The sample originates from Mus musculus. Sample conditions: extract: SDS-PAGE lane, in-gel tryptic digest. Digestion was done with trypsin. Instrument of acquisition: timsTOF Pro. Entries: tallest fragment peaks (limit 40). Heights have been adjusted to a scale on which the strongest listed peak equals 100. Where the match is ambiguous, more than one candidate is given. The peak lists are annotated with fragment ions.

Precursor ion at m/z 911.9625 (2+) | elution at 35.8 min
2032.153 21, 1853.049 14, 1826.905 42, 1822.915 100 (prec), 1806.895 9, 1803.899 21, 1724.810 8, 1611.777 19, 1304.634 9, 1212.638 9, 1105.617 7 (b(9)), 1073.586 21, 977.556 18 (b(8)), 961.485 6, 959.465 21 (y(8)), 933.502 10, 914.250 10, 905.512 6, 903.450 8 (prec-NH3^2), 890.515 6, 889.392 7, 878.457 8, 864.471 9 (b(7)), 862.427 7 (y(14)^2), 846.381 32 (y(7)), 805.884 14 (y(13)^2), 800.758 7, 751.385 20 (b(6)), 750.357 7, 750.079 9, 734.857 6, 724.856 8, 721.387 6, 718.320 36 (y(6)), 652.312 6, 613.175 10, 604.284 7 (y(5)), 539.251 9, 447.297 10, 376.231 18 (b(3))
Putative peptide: VLYVM[Oxidation]ELLQNQDEGR (fairly high)
Modified residues: oxidation on M5
Molecular formula: C78H127N21O27S
Theoretical neutral mass: 1821.8931 Da
Mass error: +9.5 ppm
Matched intensity: 50%
Bond coverage: 8 of 14
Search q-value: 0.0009
From protein: Enhancer of mRNA-decapping protein 4 (Edc4, Q3UJB9)
Observed mass: 1821.910 Da
Stretches of unproven order: V4-E6, Q11-R15